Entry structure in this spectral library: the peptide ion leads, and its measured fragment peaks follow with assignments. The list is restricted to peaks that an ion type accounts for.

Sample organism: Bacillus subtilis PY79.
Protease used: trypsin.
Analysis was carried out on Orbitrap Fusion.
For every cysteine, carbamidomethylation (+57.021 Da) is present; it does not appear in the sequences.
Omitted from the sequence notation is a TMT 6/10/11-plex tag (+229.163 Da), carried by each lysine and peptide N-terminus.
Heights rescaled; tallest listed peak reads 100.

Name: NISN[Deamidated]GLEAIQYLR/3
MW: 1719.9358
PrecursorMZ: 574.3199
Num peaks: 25
102.055 11 Imm-E
136.076 9 Imm-Y
175.119 21 y1
230.171 35 intact tag
288.204 9 y2
344.214 25 b1
429.304 15 a2
451.268 23 y3
457.299 30 b2
526.320 14 b3-H2O
544.331 30 b3
561.315 8 y4-H2O
562.301 10 y4-NH3
579.326 47 y4
659.358 36 b4
688.385 17 a5
692.411 32 y5
698.369 14 b5-H2O
716.380 100 b5
763.448 48 y6
801.468 12 a6
829.464 33 b6
892.491 32 y7
958.506 23 b7
1029.544 13 b8
ID confidence: 99%

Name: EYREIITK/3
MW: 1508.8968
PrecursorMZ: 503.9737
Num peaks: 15
136.076 18 Imm-Y
230.171 98 intact tag
359.214 30 b1
376.277 80 y1
477.325 100 y2
590.410 49 y3
661.353 35 b3-NH3
678.379 30 b3
703.494 17 y4
779.428 35 a4
790.396 99 b4-NH3
807.424 29 b4
832.536 19 y5
903.480 34 b5-NH3
1151.701 45 y7
ID confidence: 99%